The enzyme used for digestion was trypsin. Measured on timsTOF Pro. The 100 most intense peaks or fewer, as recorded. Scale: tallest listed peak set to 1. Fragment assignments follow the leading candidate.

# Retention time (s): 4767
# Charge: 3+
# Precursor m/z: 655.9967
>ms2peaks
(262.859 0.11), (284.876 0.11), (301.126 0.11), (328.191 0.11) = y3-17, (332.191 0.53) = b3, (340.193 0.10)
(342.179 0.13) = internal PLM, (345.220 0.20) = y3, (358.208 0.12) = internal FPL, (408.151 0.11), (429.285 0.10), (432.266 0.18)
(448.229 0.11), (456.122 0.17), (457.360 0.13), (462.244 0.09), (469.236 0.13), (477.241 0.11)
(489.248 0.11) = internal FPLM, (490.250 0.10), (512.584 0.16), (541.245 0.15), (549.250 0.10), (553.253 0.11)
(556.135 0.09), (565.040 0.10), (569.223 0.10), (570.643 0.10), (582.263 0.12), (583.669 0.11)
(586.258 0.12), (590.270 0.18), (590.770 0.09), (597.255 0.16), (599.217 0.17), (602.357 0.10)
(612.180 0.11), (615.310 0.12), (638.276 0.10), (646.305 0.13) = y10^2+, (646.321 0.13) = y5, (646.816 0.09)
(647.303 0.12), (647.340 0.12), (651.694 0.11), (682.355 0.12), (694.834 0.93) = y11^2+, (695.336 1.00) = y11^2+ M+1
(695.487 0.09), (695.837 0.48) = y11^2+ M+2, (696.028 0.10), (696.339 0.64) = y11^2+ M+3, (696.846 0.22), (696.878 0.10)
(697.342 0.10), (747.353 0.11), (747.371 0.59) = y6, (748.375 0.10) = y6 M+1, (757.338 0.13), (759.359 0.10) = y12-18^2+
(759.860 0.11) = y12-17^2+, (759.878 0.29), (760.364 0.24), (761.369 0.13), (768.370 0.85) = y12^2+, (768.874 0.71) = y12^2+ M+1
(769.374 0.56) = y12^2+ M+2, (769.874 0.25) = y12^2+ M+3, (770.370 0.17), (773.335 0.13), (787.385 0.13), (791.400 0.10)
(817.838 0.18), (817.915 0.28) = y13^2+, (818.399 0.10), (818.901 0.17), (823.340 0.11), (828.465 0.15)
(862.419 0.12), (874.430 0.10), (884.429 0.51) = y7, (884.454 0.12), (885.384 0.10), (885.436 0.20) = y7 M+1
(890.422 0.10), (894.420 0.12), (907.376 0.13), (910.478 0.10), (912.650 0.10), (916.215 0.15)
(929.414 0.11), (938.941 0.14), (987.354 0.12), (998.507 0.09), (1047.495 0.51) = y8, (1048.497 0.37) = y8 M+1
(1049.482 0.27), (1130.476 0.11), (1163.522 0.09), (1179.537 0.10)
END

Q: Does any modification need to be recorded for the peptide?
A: Yes, specifically deamidation on N13.

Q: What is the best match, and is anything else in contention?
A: {"FALVFPLMYHTWN(deam)GIR": "high"}

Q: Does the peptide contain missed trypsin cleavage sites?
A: No missed cleavages.

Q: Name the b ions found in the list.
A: b3.

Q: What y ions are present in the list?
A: y3, y5, y6, y7, y8, y10, y11, y12 and y13.

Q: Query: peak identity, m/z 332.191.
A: For m/z 332.191, the assignment is b3: the first 3 residues (FAL), charge 1+.